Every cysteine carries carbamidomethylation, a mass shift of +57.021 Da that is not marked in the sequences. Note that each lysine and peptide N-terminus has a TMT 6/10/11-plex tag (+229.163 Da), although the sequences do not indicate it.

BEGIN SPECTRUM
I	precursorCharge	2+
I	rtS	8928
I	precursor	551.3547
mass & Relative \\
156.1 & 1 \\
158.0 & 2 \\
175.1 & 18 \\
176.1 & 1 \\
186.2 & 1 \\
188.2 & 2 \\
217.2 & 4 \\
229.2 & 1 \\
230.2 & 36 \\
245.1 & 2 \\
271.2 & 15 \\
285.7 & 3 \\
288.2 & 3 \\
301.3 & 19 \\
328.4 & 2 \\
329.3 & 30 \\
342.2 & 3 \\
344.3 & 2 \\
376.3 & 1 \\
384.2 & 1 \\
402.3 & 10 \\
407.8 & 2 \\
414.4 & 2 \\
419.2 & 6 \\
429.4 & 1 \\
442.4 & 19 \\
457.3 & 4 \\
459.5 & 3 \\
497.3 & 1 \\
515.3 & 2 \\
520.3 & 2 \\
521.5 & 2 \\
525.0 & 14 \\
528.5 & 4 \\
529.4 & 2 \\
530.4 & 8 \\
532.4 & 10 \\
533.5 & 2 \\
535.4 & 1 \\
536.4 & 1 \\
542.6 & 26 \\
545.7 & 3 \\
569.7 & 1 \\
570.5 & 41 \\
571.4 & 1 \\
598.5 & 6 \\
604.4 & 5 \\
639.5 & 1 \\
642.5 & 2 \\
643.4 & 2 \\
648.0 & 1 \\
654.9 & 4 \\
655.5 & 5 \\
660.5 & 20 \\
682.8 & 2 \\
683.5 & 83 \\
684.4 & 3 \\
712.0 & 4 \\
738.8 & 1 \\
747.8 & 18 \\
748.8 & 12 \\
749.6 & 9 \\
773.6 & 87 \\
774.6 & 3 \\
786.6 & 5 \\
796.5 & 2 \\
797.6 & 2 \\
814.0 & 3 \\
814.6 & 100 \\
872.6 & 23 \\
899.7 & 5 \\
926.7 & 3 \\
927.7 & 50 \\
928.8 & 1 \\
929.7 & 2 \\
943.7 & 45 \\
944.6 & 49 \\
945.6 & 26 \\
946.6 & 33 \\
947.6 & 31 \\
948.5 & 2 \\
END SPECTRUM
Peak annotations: 814.6 -> b5, 773.6 -> y6, 683.5 -> b4, 927.7 -> b6, 570.5 -> b3, 329.3 -> b1, 660.5 -> y5, 301.3 -> a1, 442.4 -> b2, 175.1 -> y1, 271.2 -> y2-NH3, 532.4 -> y4, 402.3 -> y3-NH3, 419.2 -> y3, 655.5 -> a4, 786.6 -> a5, 899.7 -> a6, 288.2 -> y2, 774.6 -> y6 13C, 684.4 -> b4 13C, 515.3 -> y4-NH3, 414.4 -> a2, 643.4 -> y5-NH3, 533.5 -> y4 13C, 928.8 -> b6 13C, 571.4 -> b3 13C
Top hit: VLQLMLR
Chance of being right: 99%
Runners-up: nothing close
Calculated monoisotopic mass: 1100.6943 Da
Backbone bonds with an ion: 6 of 6
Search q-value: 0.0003
Order not shown by the fragments: none

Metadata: The sample comes from Homo sapiens. Conditions of this sample: run type: fraction series; strain: Jurkat; material: cells; health: T-cell acute lymphoblastic leukemia cell line; time: 4 hours; tmt channels: vehicle (DMSO) x3, ALV1 1 µM, ALV2 1 µM; fraction: 10. The protease here was trypsin. Acquisition details: instrument Orbitrap Fusion Lumos, fragmentation CID. MS2 resolution: low (0.5 m/z tolerance).